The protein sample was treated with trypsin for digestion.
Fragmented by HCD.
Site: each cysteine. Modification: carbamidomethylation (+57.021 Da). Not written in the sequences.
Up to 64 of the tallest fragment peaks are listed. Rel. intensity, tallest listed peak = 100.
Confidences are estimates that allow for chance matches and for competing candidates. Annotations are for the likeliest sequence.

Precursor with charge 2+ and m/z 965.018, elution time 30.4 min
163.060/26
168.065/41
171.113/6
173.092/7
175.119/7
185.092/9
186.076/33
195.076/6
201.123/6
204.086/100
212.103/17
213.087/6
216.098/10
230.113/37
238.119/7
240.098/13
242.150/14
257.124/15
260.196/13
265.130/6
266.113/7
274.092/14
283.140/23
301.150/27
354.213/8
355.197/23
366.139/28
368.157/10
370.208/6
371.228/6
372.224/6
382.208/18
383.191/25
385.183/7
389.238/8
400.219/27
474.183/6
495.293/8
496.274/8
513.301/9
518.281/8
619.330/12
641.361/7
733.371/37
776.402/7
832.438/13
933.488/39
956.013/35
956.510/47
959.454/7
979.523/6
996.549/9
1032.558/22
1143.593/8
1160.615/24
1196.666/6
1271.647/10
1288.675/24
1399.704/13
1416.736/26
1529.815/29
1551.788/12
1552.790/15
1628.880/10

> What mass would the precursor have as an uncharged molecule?
Neutral mass: 1928.021 Da; formula: (m/z − 1.00728) × 2.

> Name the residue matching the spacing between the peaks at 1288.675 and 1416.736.
The gap comes to 128.061. The residue that fits is glutamine (Q), residue mass 128.059.

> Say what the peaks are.
956.510: prec-NH3²⁺ | 933.488: y8 | 230.113: b2 | 733.371: y6 | 956.013: prec-H2O²⁺ | 1529.815: y13 | 400.219: b4 | 301.150: b3 | 1416.736: y12 | 383.191: b4-NH3 | 1288.675: y11 | 1160.615: y10 | 283.140: b3-H2O | 1032.558: y9 | 382.208: b4-H2O | 212.103: b2-H2O | 257.124: internal QQ | 242.150: internal LQ | 832.438: y7 | 260.196: y2 | 1399.704: y12-NH3 | 619.330: y5 | 1271.647: y11-NH3 | 216.098: internal NT | 1628.880: y14 | 513.301: b5 | 996.549: b9 | 496.274: b5-NH3 | 1143.593: y10-NH3 | 389.238: y3 | 518.281: y4 | 495.293: b5-H2O | 641.361: b6 | 173.092: internal TA | 385.183: internal QQQ | 372.224: a4 | 201.123: internal VT | 171.113: internal AV | 370.208: internal LQQ | 474.183: internal NTEE | 979.523: b9-NH3 | 213.087: b2-NH3 | 371.228: y3-H2O | 1196.666: b11

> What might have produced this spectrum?
QTAVLQQQVTVNTEELK - secure, 99%

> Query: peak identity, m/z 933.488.
m/z 933.488 is assigned as y8, that is, the last 8 residues (TVNTEELK), charge 1+.

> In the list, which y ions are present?
y2, y3, y4, y5, y6, y7, y8, y9, y10, y11, y12, y13 and y14.